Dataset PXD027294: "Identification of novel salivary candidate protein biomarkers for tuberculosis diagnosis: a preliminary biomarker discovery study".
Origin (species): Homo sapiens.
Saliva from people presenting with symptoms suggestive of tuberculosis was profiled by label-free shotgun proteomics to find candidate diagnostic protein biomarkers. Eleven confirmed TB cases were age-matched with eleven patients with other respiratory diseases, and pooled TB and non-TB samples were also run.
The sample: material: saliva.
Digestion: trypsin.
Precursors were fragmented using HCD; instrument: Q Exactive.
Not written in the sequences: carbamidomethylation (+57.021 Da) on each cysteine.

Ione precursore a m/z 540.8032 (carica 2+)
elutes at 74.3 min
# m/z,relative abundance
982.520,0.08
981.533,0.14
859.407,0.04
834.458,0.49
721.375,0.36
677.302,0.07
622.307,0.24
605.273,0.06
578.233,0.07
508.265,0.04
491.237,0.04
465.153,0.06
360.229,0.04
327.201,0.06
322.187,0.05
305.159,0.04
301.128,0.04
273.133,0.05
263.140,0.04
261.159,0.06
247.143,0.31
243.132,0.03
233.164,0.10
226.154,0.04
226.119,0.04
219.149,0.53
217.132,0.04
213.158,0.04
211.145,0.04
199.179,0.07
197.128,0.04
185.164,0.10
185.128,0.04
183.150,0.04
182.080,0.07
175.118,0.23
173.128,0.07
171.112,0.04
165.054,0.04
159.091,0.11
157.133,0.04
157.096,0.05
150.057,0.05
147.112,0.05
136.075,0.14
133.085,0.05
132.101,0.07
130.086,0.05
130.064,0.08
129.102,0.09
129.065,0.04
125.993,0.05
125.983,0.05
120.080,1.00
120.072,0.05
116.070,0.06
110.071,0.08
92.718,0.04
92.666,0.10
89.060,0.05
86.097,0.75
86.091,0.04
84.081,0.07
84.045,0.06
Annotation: y1 132.10, y2 263.14, y6 721.38, y7 834.46, y8 981.53, b2 247.14, b3 360.23, a2 219.15, internal-LA-CO 157.13, internal-LA 185.13, internal-FL-CO 233.16, internal-FL 261.16, imm. Q-NH3 84.05, imm. K-NH3 84.08, imm. L/I 86.10, imm. F 120.08
Potential peptides:
1. VFLAQKMMI (confidence 95%)
Chemical formula: C50H85N11O11S2 | Monoisotopic mass: 1079.5871 Da | Share of listed intensity explained: 57% | Bond coverage: 5 of 8 | Termini: one end was not made by the enzyme | Order taken from the database: A4-M7